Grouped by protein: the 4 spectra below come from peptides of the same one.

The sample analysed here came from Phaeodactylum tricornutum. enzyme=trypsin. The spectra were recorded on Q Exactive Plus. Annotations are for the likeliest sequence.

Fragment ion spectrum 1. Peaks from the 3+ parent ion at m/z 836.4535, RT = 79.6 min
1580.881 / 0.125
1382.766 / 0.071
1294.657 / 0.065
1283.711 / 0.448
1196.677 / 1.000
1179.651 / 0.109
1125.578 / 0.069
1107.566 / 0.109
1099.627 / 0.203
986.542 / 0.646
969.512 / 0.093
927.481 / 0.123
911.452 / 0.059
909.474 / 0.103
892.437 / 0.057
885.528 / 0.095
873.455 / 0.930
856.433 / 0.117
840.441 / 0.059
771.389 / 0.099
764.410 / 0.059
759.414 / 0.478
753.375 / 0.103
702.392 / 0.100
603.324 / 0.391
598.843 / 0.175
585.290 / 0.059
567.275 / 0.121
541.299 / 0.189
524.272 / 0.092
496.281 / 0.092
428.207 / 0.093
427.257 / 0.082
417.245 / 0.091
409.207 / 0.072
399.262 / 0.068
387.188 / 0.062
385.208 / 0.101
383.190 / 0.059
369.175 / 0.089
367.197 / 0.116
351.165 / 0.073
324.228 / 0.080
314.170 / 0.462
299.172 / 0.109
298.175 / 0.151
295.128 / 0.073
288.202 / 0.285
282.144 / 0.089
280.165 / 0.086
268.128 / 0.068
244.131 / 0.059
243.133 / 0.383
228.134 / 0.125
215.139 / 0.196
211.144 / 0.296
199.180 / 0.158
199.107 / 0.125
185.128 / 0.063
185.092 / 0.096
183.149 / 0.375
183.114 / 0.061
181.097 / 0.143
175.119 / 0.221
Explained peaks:
175.119,y1
288.202,y2
417.245,y3
603.324,y4
702.392,y5
759.414,y6
873.455,y7
986.542,y8
1099.627,y9
1196.677,y10
598.843,y10^2
1283.711,y11
1382.766,y12
1580.881,y14
243.133,b2
314.170,b3
427.257,b4
541.299,b5
840.441,b8
927.481,b9
1125.578,b11
856.433,y7-NH3
969.512,y8-NH3
1179.651,y10-NH3
524.272,b5-NH3
909.474,b9-H2O
1107.566,b11-H2O
1294.657,b13-NH3
215.139,a2
399.262,a4
181.097,int(PT-H2O)
183.149,int(PL-CO)
185.092,int(SP)
185.128,int(AL)
199.107,int(PT)
211.144,int(PL)
228.134,int(LN)
280.165,int(PTV-H2O)
298.175,int(PTV)
299.172,int(ALN)
324.228,int(PLL)
385.208,int(SPTV)
387.188,int(PTTS)
585.290,int(PTTSPT)
Match: LEALNPTTSPTVSPLLNGVWELR
Conf.: very high, 99%

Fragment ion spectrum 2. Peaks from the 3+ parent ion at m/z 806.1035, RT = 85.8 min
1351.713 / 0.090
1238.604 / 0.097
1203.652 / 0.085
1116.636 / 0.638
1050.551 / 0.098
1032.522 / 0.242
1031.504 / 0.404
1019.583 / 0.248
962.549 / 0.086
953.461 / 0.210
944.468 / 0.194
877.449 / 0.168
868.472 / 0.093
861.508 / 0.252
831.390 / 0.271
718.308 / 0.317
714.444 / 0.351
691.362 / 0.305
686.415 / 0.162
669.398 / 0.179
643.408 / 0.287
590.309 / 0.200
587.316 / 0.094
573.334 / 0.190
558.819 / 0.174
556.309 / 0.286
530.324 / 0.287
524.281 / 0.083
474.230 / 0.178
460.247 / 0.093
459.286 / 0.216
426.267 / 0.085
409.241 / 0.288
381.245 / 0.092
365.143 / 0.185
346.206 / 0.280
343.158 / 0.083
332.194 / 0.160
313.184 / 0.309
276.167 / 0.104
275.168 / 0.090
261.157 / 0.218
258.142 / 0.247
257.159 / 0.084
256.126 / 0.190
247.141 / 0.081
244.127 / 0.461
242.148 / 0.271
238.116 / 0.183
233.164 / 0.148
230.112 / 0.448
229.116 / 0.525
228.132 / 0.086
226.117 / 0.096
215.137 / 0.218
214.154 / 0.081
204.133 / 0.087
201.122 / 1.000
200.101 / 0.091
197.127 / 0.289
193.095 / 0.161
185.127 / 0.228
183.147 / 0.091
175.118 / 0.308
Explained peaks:
275.168,y2
346.206,y3
459.286,y4
530.324,y5
643.408,y6
714.444,y7
861.508,y8
962.549,y9
1019.583,y10
1116.636,y11
558.819,y11^2
1203.652,y12
242.148,b2
313.184,b3
426.267,b4
573.334,b5
686.415,b6
1050.551,b10
257.159,y2-H2O
258.142,y2-NH3
409.241,b4-NH3
556.309,b5-NH3
214.154,a2
238.116,int(PGT-H2O)
256.126,int(PGT)
332.194,int(ALF)
343.158,int(SPGT)
365.143,int(YSGG)
474.230,int(PGTFA)
587.316,int(PGTFAL)
Match: QLALFLYSGGYSPGTFALALAQK
Conf.: very high, 99%

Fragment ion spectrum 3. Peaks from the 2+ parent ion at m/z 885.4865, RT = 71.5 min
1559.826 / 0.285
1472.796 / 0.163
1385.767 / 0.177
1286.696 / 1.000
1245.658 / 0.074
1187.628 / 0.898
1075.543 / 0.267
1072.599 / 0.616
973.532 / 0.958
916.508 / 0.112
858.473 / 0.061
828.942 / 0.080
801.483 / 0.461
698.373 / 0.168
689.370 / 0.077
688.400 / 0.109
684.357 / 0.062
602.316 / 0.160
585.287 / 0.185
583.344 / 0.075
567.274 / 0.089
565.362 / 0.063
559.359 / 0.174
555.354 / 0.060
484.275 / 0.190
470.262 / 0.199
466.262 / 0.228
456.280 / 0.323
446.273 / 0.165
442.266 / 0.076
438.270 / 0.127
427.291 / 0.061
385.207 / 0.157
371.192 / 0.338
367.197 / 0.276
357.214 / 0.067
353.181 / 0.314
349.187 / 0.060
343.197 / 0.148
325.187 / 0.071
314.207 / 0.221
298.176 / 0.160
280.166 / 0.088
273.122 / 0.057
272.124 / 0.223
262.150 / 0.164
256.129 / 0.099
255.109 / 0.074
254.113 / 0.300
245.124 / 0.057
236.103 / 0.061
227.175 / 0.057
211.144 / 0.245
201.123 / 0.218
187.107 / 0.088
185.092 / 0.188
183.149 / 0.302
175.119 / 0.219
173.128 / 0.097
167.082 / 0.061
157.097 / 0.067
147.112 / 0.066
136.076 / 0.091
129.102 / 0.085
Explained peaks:
175.119,y1
262.150,y2
446.273,y4
559.359,y5
688.400,y6
801.483,y7
916.508,y8
973.532,y9
1072.599,y10
1187.628,y11
1286.696,y12
1385.767,y13
1472.796,y14
1559.826,y15
828.942,y16^2
211.144,b2
298.176,b3
385.207,b4
484.275,b5
583.344,b6
698.373,b7
245.124,y2-NH3
280.166,b3-H2O
367.197,b4-H2O
466.262,b5-H2O
183.149,a2
357.214,a4
456.280,a5
555.354,a6
129.102,int(VG-CO)
157.097,int(VG)
167.082,int(PS-H2O)
173.128,int(IS-CO)
185.092,int(PS)
187.107,int(SV)
201.123,int(IS)
254.113,int(PSS-H2O)
272.124,int(PSS)
371.192,int(PSSV)
470.262,int(PSSVV)
585.287,int(PSSVVD)
Match: LPSSVVDVGDLEIAISR
Conf.: very high, 99%

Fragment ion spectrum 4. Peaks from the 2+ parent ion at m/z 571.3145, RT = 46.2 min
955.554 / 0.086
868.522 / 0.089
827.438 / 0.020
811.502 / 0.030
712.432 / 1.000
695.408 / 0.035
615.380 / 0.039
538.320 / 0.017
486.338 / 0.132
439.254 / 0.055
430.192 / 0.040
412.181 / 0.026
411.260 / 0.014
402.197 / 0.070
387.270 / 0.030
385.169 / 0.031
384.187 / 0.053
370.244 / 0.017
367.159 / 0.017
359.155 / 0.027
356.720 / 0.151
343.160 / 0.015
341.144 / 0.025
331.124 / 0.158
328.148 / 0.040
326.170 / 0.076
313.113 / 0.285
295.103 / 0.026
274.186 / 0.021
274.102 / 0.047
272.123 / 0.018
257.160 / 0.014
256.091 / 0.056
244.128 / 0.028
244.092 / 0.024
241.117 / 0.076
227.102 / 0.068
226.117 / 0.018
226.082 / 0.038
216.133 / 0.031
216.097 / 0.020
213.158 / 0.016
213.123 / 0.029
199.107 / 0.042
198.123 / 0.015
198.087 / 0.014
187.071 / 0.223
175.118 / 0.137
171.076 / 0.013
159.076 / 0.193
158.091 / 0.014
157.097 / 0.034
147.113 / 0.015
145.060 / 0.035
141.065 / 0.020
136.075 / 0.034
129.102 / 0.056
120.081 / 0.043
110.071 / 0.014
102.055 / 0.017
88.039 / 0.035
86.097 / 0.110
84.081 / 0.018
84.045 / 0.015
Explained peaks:
175.118,y1
274.186,y2
387.270,y3
486.338,y4
615.380,y5
712.432,y6
356.720,y6^2
811.502,y7
868.522,y8
955.554,y9
187.071,b2
274.102,b3
331.124,b4
430.192,b5
158.091,y1-NH3
257.160,y2-NH3
370.244,y3-NH3
695.408,y6-NH3
256.091,b3-H2O
313.113,b4-H2O
412.181,b5-H2O
88.039,a1
159.076,a2
402.197,a5
129.102,int(GV-CO)
145.060,int(SG)
157.097,int(GV)
198.087,int(ASG-H2O)
199.107,int(PE-CO)
213.158,int(VL)
216.097,int(ASG)
226.117,int(SGV-H2O)
227.102,int(PE)
244.128,int(SGV)
326.170,int(VPE)
439.254,int(PEVL)
538.320,int(PEVLV)
84.045,Imm-E-H2O
86.097,Imm-L/I
102.055,Imm-E
Match: DASGVPEVLVR
Conf.: very high, 99%

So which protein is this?
Plastid lipid-associated protein/fibrillin conserved domain-containing protein (PTTT1_LOCUS11711, A0A8J9S553).

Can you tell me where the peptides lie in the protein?
LEALNPTTSPTVSPLLNGVWELR (121-143), QLALFLYSGGYSPGTFALALAQK (160-182), LPSSVVDVGDLEIAISR (183-199), DASGVPEVLVR (275-285).

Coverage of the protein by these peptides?
The sequence coverage is 74 of 314 residues, equal to 24%.